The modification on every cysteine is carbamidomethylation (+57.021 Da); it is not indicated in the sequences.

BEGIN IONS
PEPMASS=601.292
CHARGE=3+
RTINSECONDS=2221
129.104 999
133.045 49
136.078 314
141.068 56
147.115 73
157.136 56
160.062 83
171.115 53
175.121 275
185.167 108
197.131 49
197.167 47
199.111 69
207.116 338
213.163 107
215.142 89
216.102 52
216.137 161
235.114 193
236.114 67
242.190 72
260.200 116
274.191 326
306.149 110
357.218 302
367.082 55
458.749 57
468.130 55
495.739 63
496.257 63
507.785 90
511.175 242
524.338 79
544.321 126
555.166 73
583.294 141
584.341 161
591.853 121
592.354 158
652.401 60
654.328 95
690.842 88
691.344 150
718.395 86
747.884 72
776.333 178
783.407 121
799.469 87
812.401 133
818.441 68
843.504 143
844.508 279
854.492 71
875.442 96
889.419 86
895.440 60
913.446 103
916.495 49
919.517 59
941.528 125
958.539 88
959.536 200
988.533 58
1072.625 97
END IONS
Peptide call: KGMDESQITGTASSYAR
Confidence in the match: highly likely
Next best: none close
PTMs: none
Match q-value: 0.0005
Protein match: ERF family protein (MX635_08370, A0A4R9CKF2)
Protein positions: 94-110
Taxon: Carnobacterium divergens
Residues whose order the peaks leave open: K1-Q7, G10-T11, S14-A16
Peak assignments: 175.121: y1+; 496.257: y4+; 583.294: y5+; 654.328: y6+; 812.401: y8+; 913.446: y9+; 776.333: b7+; 889.419: b8+; 495.739: b9++; 895.440: y9-H2O+; 136.078: Y immonium

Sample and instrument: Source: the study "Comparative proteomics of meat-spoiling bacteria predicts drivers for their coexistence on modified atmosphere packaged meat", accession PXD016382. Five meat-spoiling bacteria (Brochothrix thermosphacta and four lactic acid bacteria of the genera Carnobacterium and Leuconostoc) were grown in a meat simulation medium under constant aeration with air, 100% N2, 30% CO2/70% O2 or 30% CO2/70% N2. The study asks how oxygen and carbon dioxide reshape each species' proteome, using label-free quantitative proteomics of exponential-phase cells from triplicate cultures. The sample was digested using trypsin. Instrument: Q Exactive HF-X (fragmentation by HCD).